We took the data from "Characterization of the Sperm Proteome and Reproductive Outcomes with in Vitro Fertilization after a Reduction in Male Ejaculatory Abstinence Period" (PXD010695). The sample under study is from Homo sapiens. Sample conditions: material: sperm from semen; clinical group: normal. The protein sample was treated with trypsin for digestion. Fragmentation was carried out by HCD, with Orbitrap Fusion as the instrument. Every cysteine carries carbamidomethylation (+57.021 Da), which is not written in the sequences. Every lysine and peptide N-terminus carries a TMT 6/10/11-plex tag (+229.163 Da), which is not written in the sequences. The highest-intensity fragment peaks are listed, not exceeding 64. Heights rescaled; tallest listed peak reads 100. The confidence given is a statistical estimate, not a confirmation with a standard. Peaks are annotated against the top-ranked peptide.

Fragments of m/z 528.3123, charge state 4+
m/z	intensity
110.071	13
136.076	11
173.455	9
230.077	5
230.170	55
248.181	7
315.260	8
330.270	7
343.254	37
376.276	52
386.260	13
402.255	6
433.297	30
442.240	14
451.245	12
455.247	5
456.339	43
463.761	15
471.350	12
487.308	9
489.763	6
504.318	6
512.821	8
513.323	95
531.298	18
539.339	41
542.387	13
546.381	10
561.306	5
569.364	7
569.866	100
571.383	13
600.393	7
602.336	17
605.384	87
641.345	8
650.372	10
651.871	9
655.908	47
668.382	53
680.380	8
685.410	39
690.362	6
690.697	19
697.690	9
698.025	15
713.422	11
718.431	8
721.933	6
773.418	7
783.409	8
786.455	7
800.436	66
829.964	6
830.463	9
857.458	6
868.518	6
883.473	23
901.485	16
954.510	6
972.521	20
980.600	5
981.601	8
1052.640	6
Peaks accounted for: 376.276 -> y1 +K | 539.339 -> y2 +Y | 668.382 -> y3 +E | 513.323 -> y4++ +K | 569.866 -> y5++ +L | 605.384 -> y6++ +A | 655.908 -> y7++ +T | 713.422 -> y8++ +D | 343.254 -> b1 +I | 456.339 -> b2 +L | 685.410 -> b4 +ND | 800.436 -> b5 +D | 901.485 -> b6 +T | 972.521 -> b7 +A | 721.933 -> b9++ +LK | 786.455 -> b10++ +E | 650.372 -> y3-H2O | 504.318 -> y4-H2O++ | 783.409 -> b5-NH3 | 883.473 -> b6-H2O | 954.510 -> b7-H2O | 315.260 -> a1 | 542.387 -> a3 | 230.077 -> int(ND) | 471.350 -> int(LK) | 487.308 -> int(KE) | 600.393 -> int(LKE) | 136.076 -> immonium Y | 230.170 -> intact tag
Peptide candidates:
- ILNDDTALKEYK, confident
PTMs: only the fixed ones
Explained intensity: 72%
Cleavages seen: 10 of 11
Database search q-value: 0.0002
Source protein: UV excision repair protein RAD23 homolog B (RAD23B, P54727)
Location: 52-63
Taxon: Homo sapiens
Measured neutral mass: 2109.220 Da
Order not fixed by the main ion series: N3-D4